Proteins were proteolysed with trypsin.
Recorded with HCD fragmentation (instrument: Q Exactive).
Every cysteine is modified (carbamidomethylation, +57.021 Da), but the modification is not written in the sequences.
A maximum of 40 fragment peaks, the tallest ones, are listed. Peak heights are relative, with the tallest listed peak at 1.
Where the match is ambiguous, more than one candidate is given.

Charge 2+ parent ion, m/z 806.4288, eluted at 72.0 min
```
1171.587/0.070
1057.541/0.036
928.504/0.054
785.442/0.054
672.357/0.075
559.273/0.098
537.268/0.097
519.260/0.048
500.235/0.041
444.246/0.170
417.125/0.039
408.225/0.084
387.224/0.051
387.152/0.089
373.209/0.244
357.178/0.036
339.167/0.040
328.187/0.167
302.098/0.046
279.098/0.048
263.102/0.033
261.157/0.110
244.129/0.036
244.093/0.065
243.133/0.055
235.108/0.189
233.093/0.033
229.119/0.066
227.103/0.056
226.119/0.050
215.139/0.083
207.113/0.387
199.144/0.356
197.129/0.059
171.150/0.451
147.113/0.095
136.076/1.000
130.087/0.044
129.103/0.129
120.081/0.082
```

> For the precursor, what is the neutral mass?
The expression (m/z − 1.00728) × 2 evaluates to 1610.843 Da.

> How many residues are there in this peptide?
Residue count: 14.

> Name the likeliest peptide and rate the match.
1. VVEINEE(me)LLDAPEK 85%
2. other 15%

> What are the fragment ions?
{"129.10": "y1-H2O", "130.09": "y1-NH3", "147.11": "y1", "171.15": "a2", "199.14": "b2", "328.19": "b3", "339.17": "internal EIN-H2O", "357.18": "internal EIN", "373.21": "y3", "387.15": "internal NEE(me)", "444.25": "y4", "500.24": "internal INEE(me)", "559.27": "y5", "672.36": "y6", "785.44": "y7", "928.50": "y8", "1057.54": "y9", "1171.59": "y10"}

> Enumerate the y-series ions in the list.
y1, y3, y4, y5, y6, y7, y8, y9 and y10.

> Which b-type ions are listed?
b2 and b3.

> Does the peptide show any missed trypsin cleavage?
Missed cleavages: none.